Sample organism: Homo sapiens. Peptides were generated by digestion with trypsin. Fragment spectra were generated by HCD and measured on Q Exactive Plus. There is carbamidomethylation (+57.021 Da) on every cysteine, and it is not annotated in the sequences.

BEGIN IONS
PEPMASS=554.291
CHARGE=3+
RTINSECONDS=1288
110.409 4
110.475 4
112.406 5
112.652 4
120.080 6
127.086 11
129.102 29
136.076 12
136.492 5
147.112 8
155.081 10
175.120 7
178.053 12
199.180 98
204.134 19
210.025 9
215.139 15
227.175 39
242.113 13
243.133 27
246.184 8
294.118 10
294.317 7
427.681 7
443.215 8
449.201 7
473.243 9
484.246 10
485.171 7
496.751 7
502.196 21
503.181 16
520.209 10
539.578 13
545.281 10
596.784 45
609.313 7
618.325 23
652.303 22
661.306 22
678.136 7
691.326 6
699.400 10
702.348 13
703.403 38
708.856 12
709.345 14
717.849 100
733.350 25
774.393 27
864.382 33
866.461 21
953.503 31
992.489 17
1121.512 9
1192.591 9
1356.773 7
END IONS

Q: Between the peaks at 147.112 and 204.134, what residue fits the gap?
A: The difference is 57.022, which corresponds to glycine (G), residue mass 57.021.

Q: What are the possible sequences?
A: IILEAEKMDGAASQGK (prob. 99%)

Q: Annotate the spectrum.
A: 147.112: y1, 204.134: y2, 618.325: y7, 733.350: y8, 864.382: y9, 992.489: y10, 496.751: y10 2+, 1121.512: y11, 596.784: y12 2+, 661.306: y13 2+, 717.849: y14 2+, 774.393: y15 2+, 227.175: b2, 129.102: y1-H2O, 473.243: y5-NH3, 652.303: y13-H2O 2+, 708.856: y14-H2O 2+, 709.345: y14-NH3 2+, 199.180: a2, 215.139: int(LE-CO), 243.133: int(LE), 443.215: int(LEAE)

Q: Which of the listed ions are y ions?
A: y1, y2, y7, y8, y9, y10, y11, y12, y13, y14 and y15.